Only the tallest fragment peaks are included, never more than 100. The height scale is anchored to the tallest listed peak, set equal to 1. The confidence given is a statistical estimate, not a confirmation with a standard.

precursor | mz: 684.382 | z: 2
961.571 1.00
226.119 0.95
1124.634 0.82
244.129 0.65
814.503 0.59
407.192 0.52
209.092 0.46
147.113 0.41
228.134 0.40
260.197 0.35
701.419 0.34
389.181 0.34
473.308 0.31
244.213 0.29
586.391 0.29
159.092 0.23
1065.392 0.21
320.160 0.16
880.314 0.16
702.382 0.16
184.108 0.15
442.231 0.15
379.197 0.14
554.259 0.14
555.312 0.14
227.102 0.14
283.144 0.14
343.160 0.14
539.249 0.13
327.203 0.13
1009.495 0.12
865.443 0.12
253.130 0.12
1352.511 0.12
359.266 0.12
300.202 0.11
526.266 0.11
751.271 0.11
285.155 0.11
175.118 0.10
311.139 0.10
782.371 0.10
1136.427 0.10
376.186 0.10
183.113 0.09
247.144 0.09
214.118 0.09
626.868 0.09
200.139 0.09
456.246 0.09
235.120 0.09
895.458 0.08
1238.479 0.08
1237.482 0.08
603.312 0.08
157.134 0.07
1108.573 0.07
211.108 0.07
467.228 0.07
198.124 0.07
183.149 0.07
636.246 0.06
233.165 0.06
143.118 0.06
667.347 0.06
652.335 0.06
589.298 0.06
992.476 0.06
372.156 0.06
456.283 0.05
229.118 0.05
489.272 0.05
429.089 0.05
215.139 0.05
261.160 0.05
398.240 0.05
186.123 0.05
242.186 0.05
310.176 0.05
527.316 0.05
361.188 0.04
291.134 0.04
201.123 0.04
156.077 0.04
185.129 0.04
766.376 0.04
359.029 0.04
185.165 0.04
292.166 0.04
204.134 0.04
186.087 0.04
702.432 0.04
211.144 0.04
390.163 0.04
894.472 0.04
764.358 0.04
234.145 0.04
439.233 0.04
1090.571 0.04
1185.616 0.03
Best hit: DKYFLDINVLK (prob. 0.99)
Mods: none
Molecular formula: C65H102N14O18
Cleavages seen: 10 of 10
Protein match: 90 kDa heat shock protein, putative (EHI_163480, C4M3S9)
Residues: 196-206
Observed mass: 1366.749 Da
Annotation: 147.113 y1, 186.123 internal-NV-CO, 200.139 internal-IN-CO, 201.123 internal-LD-CO, 214.118 internal-NV, 226.119 b2-H2O, 227.102 b2-NH3, 228.134 internal-IN, 229.118 internal-LD, 233.165 internal-FL-CO, 242.186 y2-H2O, 244.129 b2, 260.197 y2, 261.160 internal-FL, 283.144 internal-YF-CO, 292.166 internal-KY, 311.139 internal-YF, 327.203 internal-INV, 343.160 internal-DIN, 359.266 y3, 376.186 internal-FLD, 379.197 a3, 389.181 b3-H2O, 390.163 b3-NH3, 407.192 b3, 439.233 internal-KYF, 442.231 internal-DINV, 456.246 internal-LDIN, 456.283 y4-NH3, 473.308 y4, 489.272 internal-FLDI, 526.266 a4, 539.249 internal-YFLD, 554.259 b4, 586.391 y5, 626.868 y10 2+, 667.347 b5, 701.419 y6, 764.358 b6-H2O, 782.371 b6, 814.503 y7, 895.458 b7, 961.571 y8, 992.476 b8-NH3, 1009.495 b8, 1108.573 b9, 1124.634 y9

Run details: Material from Entamoeba histolytica HM-1:IMSS was analysed. Recorded for this sample: strain: HM-1:IMSS; material: trophozoites; genotype: empty vector (pEhEx-HA mock); treatment: DSP crosslinking; medium: BIS medium; extract: anti-HA co-immunoprecipitation eluate. The enzyme used for digestion was trypsin. Spectra from Orbitrap Fusion Lumos.